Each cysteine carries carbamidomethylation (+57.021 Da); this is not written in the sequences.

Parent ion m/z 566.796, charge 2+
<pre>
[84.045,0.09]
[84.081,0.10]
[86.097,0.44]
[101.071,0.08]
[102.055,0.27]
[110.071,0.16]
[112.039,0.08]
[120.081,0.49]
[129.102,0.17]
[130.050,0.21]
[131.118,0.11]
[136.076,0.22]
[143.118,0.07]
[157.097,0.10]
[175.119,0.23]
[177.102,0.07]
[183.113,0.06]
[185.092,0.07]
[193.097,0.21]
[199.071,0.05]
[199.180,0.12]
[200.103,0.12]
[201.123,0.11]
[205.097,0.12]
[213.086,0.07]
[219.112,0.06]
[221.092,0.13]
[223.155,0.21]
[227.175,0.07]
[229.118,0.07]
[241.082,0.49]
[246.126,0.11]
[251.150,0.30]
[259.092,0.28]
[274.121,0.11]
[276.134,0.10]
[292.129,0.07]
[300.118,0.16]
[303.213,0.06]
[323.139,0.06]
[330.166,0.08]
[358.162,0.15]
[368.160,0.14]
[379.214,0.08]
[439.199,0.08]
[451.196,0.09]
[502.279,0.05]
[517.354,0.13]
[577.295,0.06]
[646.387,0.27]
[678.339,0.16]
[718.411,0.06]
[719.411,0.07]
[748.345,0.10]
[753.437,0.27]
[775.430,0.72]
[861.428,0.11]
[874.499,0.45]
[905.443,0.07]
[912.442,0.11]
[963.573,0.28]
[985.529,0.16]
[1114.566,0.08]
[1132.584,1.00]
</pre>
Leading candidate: [+42.0106]-SEVEETLKR - 99%
Chemical formula: C47H81N13O19; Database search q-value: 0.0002; Protein: Dynein light chain roadblock (NEMVEDRAFT_v1g237378, A7SMZ7); Organism: Nematostella vectensis
Fragment matches: 175.119 is y1+ | 303.213 is y2+ | 646.387 is y5+ | 775.430 is y6+ | 874.499 is y7+ | 502.279 is y8++ | 130.050 is b1+ | 259.092 is b2+ | 358.162 is b3+ | 379.214 is y6-H2O++ | 985.529 is y8-H2O+ | 241.082 is b2-H2O+ | 102.055 is a1+ | 330.166 is a3+ | 1132.584 is p+ | 84.045 is imm E-H2O | 84.081 is imm K-NH3 | 86.097 is imm L/I

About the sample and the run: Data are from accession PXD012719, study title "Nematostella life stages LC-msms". Organism of origin: Nematostella vectensis. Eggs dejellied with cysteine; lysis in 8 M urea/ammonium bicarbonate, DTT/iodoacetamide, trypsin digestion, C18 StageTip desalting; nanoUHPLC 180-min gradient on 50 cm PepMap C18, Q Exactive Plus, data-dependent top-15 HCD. Proteins were proteolysed with trypsin. Multiply charged fragments may be listed at their singly charged m/z, since the data were charge-deconvoluted.